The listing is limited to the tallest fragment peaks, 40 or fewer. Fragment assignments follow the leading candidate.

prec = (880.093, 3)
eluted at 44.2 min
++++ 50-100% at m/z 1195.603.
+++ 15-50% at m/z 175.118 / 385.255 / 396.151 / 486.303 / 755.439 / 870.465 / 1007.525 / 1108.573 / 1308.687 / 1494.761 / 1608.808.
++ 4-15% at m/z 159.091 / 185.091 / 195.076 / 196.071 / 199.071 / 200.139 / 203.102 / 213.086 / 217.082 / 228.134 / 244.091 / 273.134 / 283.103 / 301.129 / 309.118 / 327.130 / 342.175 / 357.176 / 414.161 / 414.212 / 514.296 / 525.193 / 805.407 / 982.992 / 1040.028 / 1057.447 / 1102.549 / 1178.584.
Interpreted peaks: 175.118 = y1 +R | 385.255 = y3 +PL | 514.296 = y4 +E | 755.439 = y6 +LQ | 870.465 = y7 +D | 1007.525 = y8 +H | 1108.573 = y9 +T | 1195.603 = y10 +S | 1308.687 = y11 +I | 1494.761 = y12 +W | 1608.808 = y13 +N | 982.992 = y16++ +ENI | 1178.584 = y10-NH3 | 213.086 = b2-H2O | 327.130 = b3-H2O | 414.161 = b4-H2O | 203.102 = a2 | 199.071 = internal SE-H2O | 200.139 = internal NI-CO | 217.082 = internal SE | 228.134 = internal NI | 244.091 = internal EN | 273.134 = internal NW-CO | 301.129 = internal NW | 342.175 = internal NIN | 357.176 = internal LEN | 414.212 = internal INW | 159.091 = W immonium
Best hit: ETNSELENINWISTHDLQEPLR [99%]
Calculated monoisotopic mass: 2637.2671 Da
Cleavages seen: 12 of 21
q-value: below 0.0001
Measured neutral mass: 2637.257 Da
Stretches of unproven order: E1-L6, E7-I9, L17-Q18, P20-L21

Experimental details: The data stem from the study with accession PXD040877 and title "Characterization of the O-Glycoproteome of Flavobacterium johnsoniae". Derived from Flavobacterium johnsoniae UW101. The sample: strain: UW101; extract: SDS-PAGE gel bands, trypsin digest. Digested with trypsin. Instrument of acquisition: Orbitrap Fusion Lumos.